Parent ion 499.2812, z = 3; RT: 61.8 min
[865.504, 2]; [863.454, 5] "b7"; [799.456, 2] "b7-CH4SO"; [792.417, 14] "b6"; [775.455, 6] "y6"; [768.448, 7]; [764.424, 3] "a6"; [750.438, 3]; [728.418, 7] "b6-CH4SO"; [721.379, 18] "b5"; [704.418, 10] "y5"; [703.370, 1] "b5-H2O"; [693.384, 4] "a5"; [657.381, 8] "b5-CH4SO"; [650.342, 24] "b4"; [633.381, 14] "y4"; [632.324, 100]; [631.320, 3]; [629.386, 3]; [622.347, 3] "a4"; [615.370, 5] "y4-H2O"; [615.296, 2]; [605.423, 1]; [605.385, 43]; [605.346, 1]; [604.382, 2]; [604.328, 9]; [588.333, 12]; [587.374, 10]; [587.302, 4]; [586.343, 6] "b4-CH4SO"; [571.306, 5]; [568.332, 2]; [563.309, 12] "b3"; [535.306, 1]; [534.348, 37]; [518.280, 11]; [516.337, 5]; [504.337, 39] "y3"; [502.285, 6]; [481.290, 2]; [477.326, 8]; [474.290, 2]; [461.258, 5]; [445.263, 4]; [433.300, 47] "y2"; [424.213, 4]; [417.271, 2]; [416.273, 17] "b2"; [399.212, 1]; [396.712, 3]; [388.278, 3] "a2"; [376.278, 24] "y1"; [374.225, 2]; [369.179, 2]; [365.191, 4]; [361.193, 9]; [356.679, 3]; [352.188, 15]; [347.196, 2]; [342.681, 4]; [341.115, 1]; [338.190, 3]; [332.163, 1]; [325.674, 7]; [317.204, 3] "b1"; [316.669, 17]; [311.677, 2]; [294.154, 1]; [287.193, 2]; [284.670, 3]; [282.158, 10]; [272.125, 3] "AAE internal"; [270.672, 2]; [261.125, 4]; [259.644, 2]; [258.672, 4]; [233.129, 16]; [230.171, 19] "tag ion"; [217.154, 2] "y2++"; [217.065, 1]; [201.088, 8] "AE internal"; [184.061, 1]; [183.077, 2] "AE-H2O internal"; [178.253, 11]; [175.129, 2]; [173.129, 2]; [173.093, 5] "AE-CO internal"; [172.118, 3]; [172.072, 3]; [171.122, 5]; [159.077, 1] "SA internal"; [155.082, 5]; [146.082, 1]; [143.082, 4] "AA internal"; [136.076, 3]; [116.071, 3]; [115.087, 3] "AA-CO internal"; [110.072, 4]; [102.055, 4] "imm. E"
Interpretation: [TMT6plex]-SVM[Oxidation]SAAAEAGK[TMT6plex]
Confidence: very strong, 99%
Mods: a TMT 6/10/11-plex tag on the N-terminus, oxidation on M3 and a TMT 6/10/11-plex tag on K11 | Chemical formula: C57[13C]8H112N14[15N]2O21S | Explained intensity: 41% | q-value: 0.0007 | From protein: Basic membrane lipoprotein (Dhaf_2259, B8FSS9) | Measured neutral mass: 1494.822 Da | Residues whose order the peaks leave open: none

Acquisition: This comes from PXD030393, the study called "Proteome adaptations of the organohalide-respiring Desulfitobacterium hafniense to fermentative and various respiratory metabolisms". Sample source (organism): Desulfitobacterium hafniense DCB-2. Sample details: strain: DCB-2; material: cells; extract: OFF-Gel peptide fraction; fraction: 08. The protease used was trypsin. MS2 spectra: HCD, acquired on Orbitrap Fusion Lumos.